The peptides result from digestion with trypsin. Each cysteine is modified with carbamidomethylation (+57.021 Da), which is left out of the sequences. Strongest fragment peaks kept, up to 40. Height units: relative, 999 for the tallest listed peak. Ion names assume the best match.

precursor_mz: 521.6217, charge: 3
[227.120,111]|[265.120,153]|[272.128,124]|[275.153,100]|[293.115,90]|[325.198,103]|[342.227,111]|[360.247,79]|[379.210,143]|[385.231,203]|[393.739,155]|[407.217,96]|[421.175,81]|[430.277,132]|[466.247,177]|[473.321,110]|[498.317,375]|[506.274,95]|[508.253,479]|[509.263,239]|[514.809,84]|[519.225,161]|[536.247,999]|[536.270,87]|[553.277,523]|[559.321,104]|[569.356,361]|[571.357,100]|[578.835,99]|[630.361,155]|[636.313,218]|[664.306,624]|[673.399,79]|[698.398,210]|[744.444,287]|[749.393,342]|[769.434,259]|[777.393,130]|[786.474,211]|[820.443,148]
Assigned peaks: {"786.474": "y7", "393.739": "y7²⁺", "578.835": "y10²⁺", "536.247": "b4", "664.306": "b5", "777.393": "b6", "385.231": "y3-NH3", "498.317": "y4-NH3", "569.356": "y5-NH3", "698.398": "y6-NH3", "769.434": "y7-NH3", "519.225": "b4-NH3", "379.210": "a3", "508.253": "a4", "636.313": "a5", "749.393": "a6", "265.120": "internal-YE-CO", "272.128": "internal-AEA", "293.115": "internal-YE", "421.175": "internal-YEQ"}
Rank 1: SRYEQLAEAIRAR (very likely, 90%)
Elemental formula: C66H111N23O21
Precursor error: +6.9 ppm
Matched intensity: 65%
Observed mass: 1561.843 Da